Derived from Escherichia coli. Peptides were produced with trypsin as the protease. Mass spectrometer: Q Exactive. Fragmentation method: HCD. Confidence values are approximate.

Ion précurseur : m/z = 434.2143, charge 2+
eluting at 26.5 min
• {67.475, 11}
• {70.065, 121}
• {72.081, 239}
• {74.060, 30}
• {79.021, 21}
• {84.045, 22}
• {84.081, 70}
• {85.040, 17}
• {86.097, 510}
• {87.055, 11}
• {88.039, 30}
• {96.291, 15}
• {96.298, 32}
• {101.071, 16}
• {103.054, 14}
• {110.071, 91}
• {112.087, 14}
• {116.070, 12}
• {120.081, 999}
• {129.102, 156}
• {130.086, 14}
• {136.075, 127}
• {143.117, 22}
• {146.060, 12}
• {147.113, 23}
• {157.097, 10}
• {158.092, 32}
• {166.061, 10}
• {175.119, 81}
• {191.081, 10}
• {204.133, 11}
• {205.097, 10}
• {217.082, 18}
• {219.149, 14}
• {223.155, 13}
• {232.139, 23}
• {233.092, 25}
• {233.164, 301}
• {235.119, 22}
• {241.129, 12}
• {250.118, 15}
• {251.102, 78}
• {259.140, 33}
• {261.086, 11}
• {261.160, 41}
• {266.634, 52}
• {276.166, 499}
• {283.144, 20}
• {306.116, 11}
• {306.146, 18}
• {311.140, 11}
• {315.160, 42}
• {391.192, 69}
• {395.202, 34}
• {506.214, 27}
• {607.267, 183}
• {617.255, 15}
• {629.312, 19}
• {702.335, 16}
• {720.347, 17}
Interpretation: FLTDDTR
Estimated probability: 0.99
Not ruled out: none
Calculated mass: 866.4134 Da
Mass error: +0.7 ppm
Intensity explained: 65%
Backbone bonds with an ion: 6 of 6
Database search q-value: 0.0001
Protein: Uncharacterized protein YdjY (ydjY, P76220)
Precursor neutral mass: 866.414 Da
Residues whose order the peaks leave open: none
Fragment assignments:
• {67.475, 11} <?>
• {70.065, 121} <?>
• {72.081, 239} <?>
• {74.060, 30} <imm. T>
• {79.021, 21} <?>
• {84.045, 22} <?>
• {84.081, 70} <?>
• {85.040, 17} <?>
• {86.097, 510} <imm. L/I>
• {87.055, 11} <?>
• {88.039, 30} <imm. D>
• {96.291, 15} <?>
• {96.298, 32} <?>
• {101.071, 16} <?>
• {103.054, 14} <?>
• {110.071, 91} <?>
• {112.087, 14} <imm. R-17>
• {116.070, 12} <?>
• {120.081, 999} <imm. F>
• {129.102, 156} <?>
• {130.086, 14} <?>
• {136.075, 127} <?>
• {143.117, 22} <?>
• {146.060, 12} <?>
• {147.113, 23} <?>
• {157.097, 10} <?>
• {158.092, 32} <y1-17>
• {166.061, 10} <?>
• {175.119, 81} <y1>
• {191.081, 10} <?>
• {204.133, 11} <?>
• {205.097, 10} <?>
• {217.082, 18} <int. TD>
• {219.149, 14} <?>
• {223.155, 13} <?>
• {232.139, 23} <?>
• {233.092, 25} <?>
• {233.164, 301} <a2>
• {235.119, 22} <?>
• {241.129, 12} <?>
• {250.118, 15} <?>
• {251.102, 78} <?>
• {259.140, 33} <y2-17>
• {261.086, 11} <?>
• {261.160, 41} <b2>
• {266.634, 52} <?>
• {276.166, 499} <y2>
• {283.144, 20} <?>
• {306.116, 11} <?>
• {306.146, 18} <?>
• {311.140, 11} <?>
• {315.160, 42} <?>
• {391.192, 69} <y3>
• {395.202, 34} <?>
• {506.214, 27} <y4>
• {607.267, 183} <y5>
• {617.255, 15} <?>
• {629.312, 19} <?>
• {702.335, 16} <y6-18>
• {720.347, 17} <y6>